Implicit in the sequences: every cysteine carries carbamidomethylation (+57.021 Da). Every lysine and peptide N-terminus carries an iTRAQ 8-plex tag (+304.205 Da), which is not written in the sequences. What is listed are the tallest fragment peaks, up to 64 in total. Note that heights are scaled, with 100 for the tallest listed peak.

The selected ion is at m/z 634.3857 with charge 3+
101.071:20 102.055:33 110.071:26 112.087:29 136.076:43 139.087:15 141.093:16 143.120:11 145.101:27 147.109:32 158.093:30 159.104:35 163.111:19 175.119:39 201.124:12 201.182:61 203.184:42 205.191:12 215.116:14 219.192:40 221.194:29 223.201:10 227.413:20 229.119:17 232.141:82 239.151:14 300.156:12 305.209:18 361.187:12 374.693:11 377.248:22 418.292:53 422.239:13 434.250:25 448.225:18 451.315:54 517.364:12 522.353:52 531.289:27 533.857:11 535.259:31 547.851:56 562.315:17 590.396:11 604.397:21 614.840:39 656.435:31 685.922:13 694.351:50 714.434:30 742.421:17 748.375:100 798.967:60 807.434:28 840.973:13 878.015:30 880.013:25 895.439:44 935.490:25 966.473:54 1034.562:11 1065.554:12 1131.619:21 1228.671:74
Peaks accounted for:
- 101.071: imm Q
- 102.055: imm E
- 112.087: imm R-NH3
- 136.076: imm Y
- 158.093: y1-NH3+
- 175.119: y1+
- 215.116: y2-NH3+
- 232.141: y2+
- 300.156: internal GIE
- 305.209: whole tag
- 361.187: y3+
- 377.248: b4-NH3++
- 418.292: b1+
- 422.239: internal PPVQ
- 517.364: b2+
- 531.289: y5+
- 547.851: b7++
- 604.397: b8++
- 614.840: y11++
- 656.435: b3-NH3+
- 685.922: b9++
- 694.351: y6+
- 714.434: b10++
- 742.421: y13++
- 807.434: y7+
- 935.490: y8+
- 1034.562: y9+
- 1131.619: y10+
- 1228.671: y11+
Proposed peptide: LVRPPVQIYGIEGR
Estimated probability: 90%
Next best: -
Mods: only the fixed ones
Formula: C80[13C]7H145N24[15N]O22
Error: +8.0 ppm
Explained intensity: 47%
Protein: ATP synthase peripheral stalk subunit OSCP, mitochondrial (ATP5PO, A0A8C2NCS2)
Location: 27-40
Protein's organism: Capra hircus
Observed mass: 1900.135 Da
Order taken from the database: none

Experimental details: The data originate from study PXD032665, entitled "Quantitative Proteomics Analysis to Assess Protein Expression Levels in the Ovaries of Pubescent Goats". Species: Capra hircus. The sample: strain: Anhui white goat; material: ovary; itraq mix: prepubertal and pubertal ovaries. enzyme=trypsin. Instrument for these spectra: Q Exactive HF.